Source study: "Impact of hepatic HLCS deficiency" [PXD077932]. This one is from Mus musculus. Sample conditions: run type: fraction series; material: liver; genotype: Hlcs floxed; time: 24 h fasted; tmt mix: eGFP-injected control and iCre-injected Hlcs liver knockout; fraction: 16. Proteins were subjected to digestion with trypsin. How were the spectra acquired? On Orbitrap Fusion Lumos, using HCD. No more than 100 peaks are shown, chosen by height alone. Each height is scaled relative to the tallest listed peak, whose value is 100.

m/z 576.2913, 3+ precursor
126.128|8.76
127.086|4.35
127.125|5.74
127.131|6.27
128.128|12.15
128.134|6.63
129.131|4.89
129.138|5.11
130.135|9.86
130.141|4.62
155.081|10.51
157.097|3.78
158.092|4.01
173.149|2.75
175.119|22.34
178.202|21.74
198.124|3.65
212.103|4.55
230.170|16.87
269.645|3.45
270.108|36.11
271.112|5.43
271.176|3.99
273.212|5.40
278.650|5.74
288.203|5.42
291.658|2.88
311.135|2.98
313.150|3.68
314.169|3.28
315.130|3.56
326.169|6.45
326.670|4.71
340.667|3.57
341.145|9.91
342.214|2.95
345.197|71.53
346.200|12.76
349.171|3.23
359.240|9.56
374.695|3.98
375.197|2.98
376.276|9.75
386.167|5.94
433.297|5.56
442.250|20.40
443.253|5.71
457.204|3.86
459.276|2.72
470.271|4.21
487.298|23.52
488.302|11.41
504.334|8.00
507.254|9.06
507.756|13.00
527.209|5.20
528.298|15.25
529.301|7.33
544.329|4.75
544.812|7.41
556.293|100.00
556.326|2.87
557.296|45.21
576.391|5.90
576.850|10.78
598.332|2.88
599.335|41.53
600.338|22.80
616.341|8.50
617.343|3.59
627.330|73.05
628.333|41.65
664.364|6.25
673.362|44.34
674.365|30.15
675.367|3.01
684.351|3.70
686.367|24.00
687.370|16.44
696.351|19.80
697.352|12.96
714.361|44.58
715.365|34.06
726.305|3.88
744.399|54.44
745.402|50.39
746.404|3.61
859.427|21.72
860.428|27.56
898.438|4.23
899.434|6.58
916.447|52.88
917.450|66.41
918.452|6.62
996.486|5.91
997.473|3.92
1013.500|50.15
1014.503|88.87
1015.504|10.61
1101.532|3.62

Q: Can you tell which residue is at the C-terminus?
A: R, arginine.

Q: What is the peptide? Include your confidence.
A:
- [TMT6plex]-DPNASPGDAGEQAIR, 99%

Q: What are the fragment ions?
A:
* 175.119 = y1
* 288.203 = y2
* 359.240 = y3
* 487.298 = y4
* 616.341 = y5
* 673.362 = y6
* 744.399 = y7
* 859.427 = y8
* 916.447 = y9
* 1013.500 = y10
* 507.254 = y10^2
* 345.197 = b1
* 442.250 = b2
* 556.293 = b3
* 627.330 = b4
* 714.361 = b5
* 158.092 = y1-NH3
* 271.176 = y2-NH3
* 342.214 = y3-NH3
* 470.271 = y4-NH3
* 598.332 = y5-H2O
* 898.438 = y9-H2O
* 696.351 = b5-H2O
* 528.298 = a3
* 599.335 = a4
* 686.367 = a5
* 127.086 = PG-CO internal
* 155.081 = PG internal
* 212.103 = PN internal
* 270.108 = PGD internal
* 313.150 = ASPG internal
* 315.130 = GEQ internal
* 341.145 = PGDA internal
* 386.167 = AGEQ internal
* 527.209 = PGDAGE internal
* 230.170 = whole tag
* 126.128 = reporter ion
* 127.125 = reporter ion
* 127.131 = reporter ion
* 128.128 = reporter ion
* 128.134 = reporter ion
* 129.131 = reporter ion
* 129.138 = reporter ion
* 130.135 = reporter ion
* 130.141 = reporter ion
* 271.112 = PGD internal iso1
* 346.200 = b1 iso1
* 443.253 = b2 iso1
* 488.302 = y4 iso1
* 529.301 = a3 iso1
* 557.296 = b3 iso1
* 600.338 = a4 iso1
* 617.343 = y5 iso1
* 628.333 = b4 iso1
* 674.365 = y6 iso1
* 675.367 = y6 iso2
* 687.370 = a5 iso1
* 697.352 = b5-H2O iso1
* 715.365 = b5 iso1
* 745.402 = y7 iso1
* 746.404 = y7 iso2

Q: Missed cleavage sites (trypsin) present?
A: None present.

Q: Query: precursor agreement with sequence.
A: Computed m/z 576.2901, giving +2.1 ppm error.

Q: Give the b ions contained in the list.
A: b1, b2, b3, b4 and b5.

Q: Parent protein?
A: Vinculin (Vcl, Q64727), residues 286 to 300.